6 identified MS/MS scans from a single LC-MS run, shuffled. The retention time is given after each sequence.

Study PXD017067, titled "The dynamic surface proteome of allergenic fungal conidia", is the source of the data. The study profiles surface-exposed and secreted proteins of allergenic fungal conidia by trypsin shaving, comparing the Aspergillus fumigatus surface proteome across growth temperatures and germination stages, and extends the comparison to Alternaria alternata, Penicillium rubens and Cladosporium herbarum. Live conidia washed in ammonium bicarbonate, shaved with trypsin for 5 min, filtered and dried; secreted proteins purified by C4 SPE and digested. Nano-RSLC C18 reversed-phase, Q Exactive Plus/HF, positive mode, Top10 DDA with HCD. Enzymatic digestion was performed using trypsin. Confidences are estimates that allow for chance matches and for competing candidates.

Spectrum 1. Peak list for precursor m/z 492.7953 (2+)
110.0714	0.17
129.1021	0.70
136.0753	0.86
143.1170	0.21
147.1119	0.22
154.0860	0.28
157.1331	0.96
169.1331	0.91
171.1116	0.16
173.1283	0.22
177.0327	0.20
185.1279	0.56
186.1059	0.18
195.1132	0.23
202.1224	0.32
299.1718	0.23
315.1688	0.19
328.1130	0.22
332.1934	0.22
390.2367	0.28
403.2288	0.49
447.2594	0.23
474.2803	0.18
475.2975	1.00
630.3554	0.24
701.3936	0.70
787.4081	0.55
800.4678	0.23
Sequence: LAVANLANAK (prob. 99%)
Interpreted peaks:
110.0714	0.17 [unassigned]
129.1021	0.70 [y1-H2O]
136.0753	0.86 [unassigned]
143.1170	0.21 [unassigned]
147.1119	0.22 [y1]
154.0860	0.28 [unassigned]
157.1331	0.96 [a2]
169.1331	0.91 [unassigned]
171.1116	0.16 [unassigned]
173.1283	0.22 [unassigned]
177.0327	0.20 [unassigned]
185.1279	0.56 [b2]
186.1059	0.18 [unassigned]
195.1132	0.23 [unassigned]
202.1224	0.32 [unassigned]
299.1718	0.23 [int. ANL]
315.1688	0.19 [y3-NH3]
328.1130	0.22 [unassigned]
332.1934	0.22 [y3]
390.2367	0.28 [unassigned]
403.2288	0.49 [y4]
447.2594	0.23 [unassigned]
474.2803	0.18 [unassigned]
475.2975	1.00 [unassigned]
630.3554	0.24 [y6]
701.3936	0.70 [y7]
787.4081	0.55 [unassigned]
800.4678	0.23 [y8]
Eluted at 19.2 min

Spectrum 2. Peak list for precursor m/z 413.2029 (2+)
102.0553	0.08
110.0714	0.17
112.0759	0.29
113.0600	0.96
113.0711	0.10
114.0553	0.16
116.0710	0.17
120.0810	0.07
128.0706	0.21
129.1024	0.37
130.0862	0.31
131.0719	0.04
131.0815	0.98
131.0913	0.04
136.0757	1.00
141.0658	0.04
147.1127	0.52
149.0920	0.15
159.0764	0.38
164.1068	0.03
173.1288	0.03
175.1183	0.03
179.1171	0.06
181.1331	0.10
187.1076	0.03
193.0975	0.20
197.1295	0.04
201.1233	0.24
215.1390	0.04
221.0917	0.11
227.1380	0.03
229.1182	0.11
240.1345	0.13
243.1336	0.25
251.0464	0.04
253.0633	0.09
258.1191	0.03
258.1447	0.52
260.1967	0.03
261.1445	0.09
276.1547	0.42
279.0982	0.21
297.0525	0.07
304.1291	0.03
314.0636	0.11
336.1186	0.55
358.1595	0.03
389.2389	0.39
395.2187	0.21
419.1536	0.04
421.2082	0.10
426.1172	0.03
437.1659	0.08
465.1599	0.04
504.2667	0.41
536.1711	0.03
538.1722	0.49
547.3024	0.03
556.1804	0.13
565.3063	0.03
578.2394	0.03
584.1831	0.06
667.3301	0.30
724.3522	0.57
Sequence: TGYDIEK (prob. 99%)
Interpreted peaks:
102.0553	0.08 [E immonium]
110.0714	0.17 [unassigned]
112.0759	0.29 [unassigned]
113.0600	0.96 [unassigned]
113.0711	0.10 [unassigned]
114.0553	0.16 [unassigned]
116.0710	0.17 [unassigned]
120.0810	0.07 [unassigned]
128.0706	0.21 [unassigned]
129.1024	0.37 [y1-H2O]
130.0862	0.31 [y1-NH3]
131.0719	0.04 [unassigned]
131.0815	0.98 [a2]
131.0913	0.04 [y1-NH3 iso1]
136.0757	1.00 [Y immonium]
141.0658	0.04 [b2-H2O]
147.1127	0.52 [y1]
149.0920	0.15 [unassigned]
159.0764	0.38 [b2]
164.1068	0.03 [unassigned]
173.1288	0.03 [unassigned]
175.1183	0.03 [unassigned]
179.1171	0.06 [unassigned]
181.1331	0.10 [unassigned]
187.1076	0.03 [unassigned]
193.0975	0.20 [int. GY-CO]
197.1295	0.04 [unassigned]
201.1233	0.24 [int. DI-CO]
215.1390	0.04 [int. IE-CO]
221.0917	0.11 [int. GY]
227.1380	0.03 [unassigned]
229.1182	0.11 [int. DI]
240.1345	0.13 [unassigned]
243.1336	0.25 [int. IE]
251.0464	0.04 [unassigned]
253.0633	0.09 [unassigned]
258.1191	0.03 [unassigned]
258.1447	0.52 [y2-H2O]
260.1967	0.03 [unassigned]
261.1445	0.09 [unassigned]
276.1547	0.42 [y2]
279.0982	0.21 [int. YD]
297.0525	0.07 [unassigned]
304.1291	0.03 [b3-H2O]
314.0636	0.11 [unassigned]
336.1186	0.55 [int. GYD]
358.1595	0.03 [int. DIE]
389.2389	0.39 [y3]
395.2187	0.21 [unassigned]
419.1536	0.04 [b4-H2O]
421.2082	0.10 [unassigned]
426.1172	0.03 [unassigned]
437.1659	0.08 [b4]
465.1599	0.04 [unassigned]
504.2667	0.41 [y4]
536.1711	0.03 [unassigned]
538.1722	0.49 [unassigned]
547.3024	0.03 [unassigned]
556.1804	0.13 [unassigned]
565.3063	0.03 [unassigned]
578.2394	0.03 [unassigned]
584.1831	0.06 [unassigned]
667.3301	0.30 [y5]
724.3522	0.57 [y6]
Eluted at 11.9 min

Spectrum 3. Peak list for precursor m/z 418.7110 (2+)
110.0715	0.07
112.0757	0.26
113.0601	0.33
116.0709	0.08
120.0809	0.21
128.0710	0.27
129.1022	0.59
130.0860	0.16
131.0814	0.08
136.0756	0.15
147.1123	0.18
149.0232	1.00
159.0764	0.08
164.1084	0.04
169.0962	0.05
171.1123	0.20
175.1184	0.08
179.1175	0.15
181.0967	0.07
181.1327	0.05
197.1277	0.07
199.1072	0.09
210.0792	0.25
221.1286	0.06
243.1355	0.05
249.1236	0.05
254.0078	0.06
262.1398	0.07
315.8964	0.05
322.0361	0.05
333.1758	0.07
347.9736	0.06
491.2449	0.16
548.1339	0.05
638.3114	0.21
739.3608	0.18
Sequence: PTFASADK (prob. 99%)
Interpreted peaks:
110.0715	0.07 [unassigned]
112.0757	0.26 [unassigned]
113.0601	0.33 [unassigned]
116.0709	0.08 [unassigned]
120.0809	0.21 [F immonium]
128.0710	0.27 [unassigned]
129.1022	0.59 [y1-H2O]
130.0860	0.16 [y1-NH3]
131.0814	0.08 [unassigned]
136.0756	0.15 [unassigned]
147.1123	0.18 [y1]
149.0232	1.00 [unassigned]
159.0764	0.08 [unassigned]
164.1084	0.04 [unassigned]
169.0962	0.05 [unassigned]
171.1123	0.20 [a2]
175.1184	0.08 [unassigned]
179.1175	0.15 [unassigned]
181.0967	0.07 [b2-H2O]
181.1327	0.05 [unassigned]
197.1277	0.07 [unassigned]
199.1072	0.09 [b2]
210.0792	0.25 [unassigned]
221.1286	0.06 [unassigned]
243.1355	0.05 [unassigned]
249.1236	0.05 [unassigned]
254.0078	0.06 [unassigned]
262.1398	0.07 [y2]
315.8964	0.05 [unassigned]
322.0361	0.05 [unassigned]
333.1758	0.07 [y3]
347.9736	0.06 [unassigned]
491.2449	0.16 [y5]
548.1339	0.05 [unassigned]
638.3114	0.21 [y6]
739.3608	0.18 [y7]
Eluted at 11.1 min

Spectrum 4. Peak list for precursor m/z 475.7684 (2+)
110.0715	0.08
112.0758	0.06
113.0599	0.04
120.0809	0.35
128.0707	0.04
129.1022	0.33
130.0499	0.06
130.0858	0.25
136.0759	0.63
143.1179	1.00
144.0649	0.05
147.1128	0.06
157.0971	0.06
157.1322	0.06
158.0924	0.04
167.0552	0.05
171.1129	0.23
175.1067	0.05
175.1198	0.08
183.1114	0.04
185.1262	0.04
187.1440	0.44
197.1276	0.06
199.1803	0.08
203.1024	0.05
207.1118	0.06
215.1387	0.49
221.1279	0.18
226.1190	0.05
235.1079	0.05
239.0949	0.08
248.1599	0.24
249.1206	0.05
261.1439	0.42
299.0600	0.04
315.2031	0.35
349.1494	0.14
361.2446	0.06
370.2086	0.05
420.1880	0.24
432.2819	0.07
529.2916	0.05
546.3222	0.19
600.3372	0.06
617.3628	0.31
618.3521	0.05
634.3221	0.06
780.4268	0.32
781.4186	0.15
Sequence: AVYANALTK (prob. 99%)
Interpreted peaks:
110.0715	0.08 [unassigned]
112.0758	0.06 [unassigned]
113.0599	0.04 [unassigned]
120.0809	0.35 [unassigned]
128.0707	0.04 [unassigned]
129.1022	0.33 [y1-H2O]
130.0499	0.06 [unassigned]
130.0858	0.25 [y1-NH3]
136.0759	0.63 [Y immonium]
143.1179	1.00 [a2]
144.0649	0.05 [unassigned]
147.1128	0.06 [y1]
157.0971	0.06 [unassigned]
157.1322	0.06 [unassigned]
158.0924	0.04 [unassigned]
167.0552	0.05 [unassigned]
171.1129	0.23 [b2]
175.1067	0.05 [unassigned]
175.1198	0.08 [unassigned]
183.1114	0.04 [unassigned]
185.1262	0.04 [unassigned]
187.1440	0.44 [int. LT-CO]
197.1276	0.06 [int. LT-H2O]
199.1803	0.08 [unassigned]
203.1024	0.05 [unassigned]
207.1118	0.06 [int. YA-CO]
215.1387	0.49 [int. LT]
221.1279	0.18 [unassigned]
226.1190	0.05 [unassigned]
235.1079	0.05 [int. YA]
239.0949	0.08 [unassigned]
248.1599	0.24 [y2]
249.1206	0.05 [unassigned]
261.1439	0.42 [unassigned]
299.0600	0.04 [unassigned]
315.2031	0.35 [unassigned]
349.1494	0.14 [int. YAN]
361.2446	0.06 [y3]
370.2086	0.05 [int. ANAL]
420.1880	0.24 [int. YANA]
432.2819	0.07 [y4]
529.2916	0.05 [unassigned]
546.3222	0.19 [y5]
600.3372	0.06 [y6-NH3]
617.3628	0.31 [y6]
618.3521	0.05 [unassigned]
634.3221	0.06 [unassigned]
780.4268	0.32 [y7]
781.4186	0.15 [unassigned]
Eluted at 14.2 min

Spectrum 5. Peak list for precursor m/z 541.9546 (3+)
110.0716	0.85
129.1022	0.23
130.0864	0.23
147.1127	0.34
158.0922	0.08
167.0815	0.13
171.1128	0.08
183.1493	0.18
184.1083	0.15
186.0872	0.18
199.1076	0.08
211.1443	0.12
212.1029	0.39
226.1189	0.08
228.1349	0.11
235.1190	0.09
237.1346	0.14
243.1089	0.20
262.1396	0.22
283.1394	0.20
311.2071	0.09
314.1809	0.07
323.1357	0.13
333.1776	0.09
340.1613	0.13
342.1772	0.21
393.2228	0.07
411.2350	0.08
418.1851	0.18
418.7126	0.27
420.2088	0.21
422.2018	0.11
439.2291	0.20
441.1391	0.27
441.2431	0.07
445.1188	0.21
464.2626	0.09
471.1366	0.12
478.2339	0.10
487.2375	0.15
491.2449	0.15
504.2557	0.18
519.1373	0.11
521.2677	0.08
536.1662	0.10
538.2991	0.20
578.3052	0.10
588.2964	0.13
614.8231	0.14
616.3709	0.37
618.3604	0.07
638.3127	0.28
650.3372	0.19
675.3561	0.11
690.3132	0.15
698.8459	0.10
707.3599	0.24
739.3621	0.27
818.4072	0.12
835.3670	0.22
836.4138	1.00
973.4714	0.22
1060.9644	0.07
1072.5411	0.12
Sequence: LPNAGVVHPTFASADK (prob. 99%)
Interpreted peaks:
110.0716	0.85 [H immonium]
129.1022	0.23 [y1-H2O]
130.0864	0.23 [y1-NH3]
147.1127	0.34 [y1]
158.0922	0.08 [int. NA-CO]
167.0815	0.13 [unassigned]
171.1128	0.08 [int. PT-CO]
183.1493	0.18 [a2]
184.1083	0.15 [int. PN-CO]
186.0872	0.18 [int. NA]
199.1076	0.08 [int. PT]
211.1443	0.12 [b2]
212.1029	0.39 [int. PN]
226.1189	0.08 [unassigned]
228.1349	0.11 [int. AGV]
235.1190	0.09 [int. HP]
237.1346	0.14 [int. VH]
243.1089	0.20 [int. NAG]
262.1396	0.22 [y2]
283.1394	0.20 [int. PNA]
311.2071	0.09 [unassigned]
314.1809	0.07 [unassigned]
323.1357	0.13 [unassigned]
333.1776	0.09 [y3]
340.1613	0.13 [int. PNAG]
342.1772	0.21 [int. NAGV]
393.2228	0.07 [int. GVVH]
411.2350	0.08 [unassigned]
418.1851	0.18 [unassigned]
418.7126	0.27 [y8^2+]
420.2088	0.21 [y4]
422.2018	0.11 [unassigned]
439.2291	0.20 [int. PNAGV]
441.1391	0.27 [unassigned]
441.2431	0.07 [unassigned]
445.1188	0.21 [unassigned]
464.2626	0.09 [unassigned]
471.1366	0.12 [unassigned]
478.2339	0.10 [y9-H2O^2+]
487.2375	0.15 [y9^2+]
491.2449	0.15 [y5]
504.2557	0.18 [y15^3+]
519.1373	0.11 [unassigned]
521.2677	0.08 [unassigned]
536.1662	0.10 [unassigned]
538.2991	0.20 [int. PNAGVV]
578.3052	0.10 [unassigned]
588.2964	0.13 [unassigned]
614.8231	0.14 [y12^2+]
616.3709	0.37 [unassigned]
618.3604	0.07 [unassigned]
638.3127	0.28 [y6]
650.3372	0.19 [y13^2+]
675.3561	0.11 [unassigned]
690.3132	0.15 [unassigned]
698.8459	0.10 [y14-NH3^2+]
707.3599	0.24 [y14^2+]
739.3621	0.27 [y7]
818.4072	0.12 [y8-H2O]
835.3670	0.22 [unassigned]
836.4138	1.00 [y8]
973.4714	0.22 [y9]
1060.9644	0.07 [unassigned]
1072.5411	0.12 [y10]
Eluted at 27.7 min

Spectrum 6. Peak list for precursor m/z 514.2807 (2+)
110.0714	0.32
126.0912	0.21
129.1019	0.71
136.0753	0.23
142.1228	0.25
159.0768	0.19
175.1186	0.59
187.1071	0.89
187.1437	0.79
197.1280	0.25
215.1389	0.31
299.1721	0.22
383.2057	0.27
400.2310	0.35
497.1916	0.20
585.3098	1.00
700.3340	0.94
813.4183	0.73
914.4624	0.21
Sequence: ITIDGQPAGR (prob. 99%)
Interpreted peaks:
110.0714	0.32 [unassigned]
126.0912	0.21 [unassigned]
129.1019	0.71 [unassigned]
136.0753	0.23 [unassigned]
142.1228	0.25 [unassigned]
159.0768	0.19 [unassigned]
175.1186	0.59 [y1]
187.1071	0.89 [unassigned]
187.1437	0.79 [a2]
197.1280	0.25 [b2-H2O]
215.1389	0.31 [b2]
299.1721	0.22 [unassigned]
383.2057	0.27 [y4-NH3]
400.2310	0.35 [y4]
497.1916	0.20 [unassigned]
585.3098	1.00 [y6]
700.3340	0.94 [y7]
813.4183	0.73 [y8]
914.4624	0.21 [y9]
Eluted at 14.3 min